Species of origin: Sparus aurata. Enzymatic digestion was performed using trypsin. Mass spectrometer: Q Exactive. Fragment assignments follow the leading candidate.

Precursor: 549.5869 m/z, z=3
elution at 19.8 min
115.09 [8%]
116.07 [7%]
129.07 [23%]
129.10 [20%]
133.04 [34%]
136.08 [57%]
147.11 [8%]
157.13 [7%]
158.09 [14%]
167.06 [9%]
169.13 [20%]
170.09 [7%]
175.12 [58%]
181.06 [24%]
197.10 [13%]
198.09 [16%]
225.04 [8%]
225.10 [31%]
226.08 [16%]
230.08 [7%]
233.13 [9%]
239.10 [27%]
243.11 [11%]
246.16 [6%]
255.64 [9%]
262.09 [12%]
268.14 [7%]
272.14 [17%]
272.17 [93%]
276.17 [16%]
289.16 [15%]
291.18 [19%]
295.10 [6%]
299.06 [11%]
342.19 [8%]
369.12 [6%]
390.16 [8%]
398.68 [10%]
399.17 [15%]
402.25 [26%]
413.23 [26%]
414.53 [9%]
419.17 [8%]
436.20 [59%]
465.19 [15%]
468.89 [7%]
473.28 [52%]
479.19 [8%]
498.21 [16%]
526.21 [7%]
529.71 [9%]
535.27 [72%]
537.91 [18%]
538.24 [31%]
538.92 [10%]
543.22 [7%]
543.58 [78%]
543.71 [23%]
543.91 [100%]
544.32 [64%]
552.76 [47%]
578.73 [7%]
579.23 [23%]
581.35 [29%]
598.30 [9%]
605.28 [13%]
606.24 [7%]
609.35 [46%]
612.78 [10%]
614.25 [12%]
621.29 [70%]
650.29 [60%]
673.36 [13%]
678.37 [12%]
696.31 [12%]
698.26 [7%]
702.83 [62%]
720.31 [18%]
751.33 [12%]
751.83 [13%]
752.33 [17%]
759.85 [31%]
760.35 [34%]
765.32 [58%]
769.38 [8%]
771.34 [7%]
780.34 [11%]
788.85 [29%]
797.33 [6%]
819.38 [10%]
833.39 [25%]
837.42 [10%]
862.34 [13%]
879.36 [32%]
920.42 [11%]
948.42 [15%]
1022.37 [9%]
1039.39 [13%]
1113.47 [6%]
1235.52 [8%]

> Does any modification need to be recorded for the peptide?
Yes, report carbamidomethylation on C7.

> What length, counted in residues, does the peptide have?
13 residues in total.

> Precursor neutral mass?
The m/z less the proton mass (1.00728), all multiplied by 3, is 1645.739 Da.

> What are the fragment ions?
175.12 [y_1] | 289.16 [y_2] | 402.25 [y_3] | 473.28 [y_4] | 544.32 [y_5] | 673.36 [y_6] | 833.39 [y_7] | 948.42 [y_8] | 552.76 [y_9 2+] | 621.29 [y_10 2+] | 414.53 [y_10 3+] | 702.83 [y_11 2+] | 468.89 [y_11 3+] | 759.85 [y_12 2+] | 243.11 [b_2] | 158.09 [y_1-NH3] | 272.14 [y_2-NH3] | 612.78 [y_10-NH3 2+] | 751.33 [y_12-NH3 2+] | 225.10 [b_2-H2O] | 226.08 [b_2-NH3] | 526.21 [b_4-NH3] | 797.33 [b_6-NH3] | 398.68 [b_6-H2O 2+] | 399.17 [b_6-NH3 2+] | 479.19 [b_7-NH3 2+] | 543.22 [b_8-H2O 2+] | 543.71 [b_8-NH3 2+] | 578.73 [b_9-H2O 2+] | 579.23 [b_9-NH3 2+] | 614.25 [b_10-H2O 2+] | 543.58 [parent-H2O 3+] | 543.91 [parent-NH3 3+] | 133.04 [Imm-C(cam)] | 136.08 [Imm-Y] | 751.83 [y_12-NH3 2+ 13C] | 752.33 [y_12-NH3 2+ 13C2] | 760.35 [y_12 2+ 13C]

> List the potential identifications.
QNYHRDC(cam)EAAINR, secure, 99%